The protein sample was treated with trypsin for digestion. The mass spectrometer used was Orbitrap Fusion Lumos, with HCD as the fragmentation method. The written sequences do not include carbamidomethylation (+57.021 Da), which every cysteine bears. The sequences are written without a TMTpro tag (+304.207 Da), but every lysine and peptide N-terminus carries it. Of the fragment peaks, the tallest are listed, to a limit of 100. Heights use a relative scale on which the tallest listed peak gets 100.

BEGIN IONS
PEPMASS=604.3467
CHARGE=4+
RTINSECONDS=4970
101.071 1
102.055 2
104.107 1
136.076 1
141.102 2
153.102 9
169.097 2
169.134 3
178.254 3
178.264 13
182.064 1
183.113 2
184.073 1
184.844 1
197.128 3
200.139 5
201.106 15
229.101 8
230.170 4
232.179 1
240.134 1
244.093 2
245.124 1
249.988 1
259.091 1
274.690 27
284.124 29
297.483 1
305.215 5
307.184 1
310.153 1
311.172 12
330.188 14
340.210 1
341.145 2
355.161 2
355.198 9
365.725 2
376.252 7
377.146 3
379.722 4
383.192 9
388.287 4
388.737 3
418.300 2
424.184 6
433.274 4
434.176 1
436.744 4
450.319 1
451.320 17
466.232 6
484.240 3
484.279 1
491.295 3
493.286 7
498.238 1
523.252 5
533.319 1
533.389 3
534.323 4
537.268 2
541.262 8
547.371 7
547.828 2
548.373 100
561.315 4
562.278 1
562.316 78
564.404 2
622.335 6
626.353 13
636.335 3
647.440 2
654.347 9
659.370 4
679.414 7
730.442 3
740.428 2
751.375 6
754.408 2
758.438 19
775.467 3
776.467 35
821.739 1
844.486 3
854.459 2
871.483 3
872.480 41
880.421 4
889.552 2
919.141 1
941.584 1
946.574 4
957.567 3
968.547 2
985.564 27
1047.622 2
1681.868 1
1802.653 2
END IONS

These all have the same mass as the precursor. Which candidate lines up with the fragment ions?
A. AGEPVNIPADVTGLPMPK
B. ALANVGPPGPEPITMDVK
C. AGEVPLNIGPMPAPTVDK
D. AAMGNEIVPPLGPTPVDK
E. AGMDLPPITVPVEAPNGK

Answer: A, AGEPVNIPADVTGLPMPK.

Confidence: 99%
Annotated peaks:
immonium E 102.055
int PA-28 141.102
int PA 169.097
int PV-28 169.134
int PV 197.128
int PM-28 201.106
int PM 229.101
y2^2 274.690
int GEP 284.124
tag ion 305.215
int PVN 311.172
y3^2 340.210
b1 376.252
int GEPV 383.192
y4^2 388.737
b2 433.274
y1 451.320
int PADVT 484.240
a3 534.323
int PADVTG 541.262
y2 548.373
b3 562.316
b4 659.370
y3 679.414
a5 730.442
b5-18 740.428
b5 758.438
y4 776.467
a6 844.486
b6 872.480
y5 889.552
y6 946.574
a7 957.567
b7-17 968.547
b7 985.564
y7 1047.622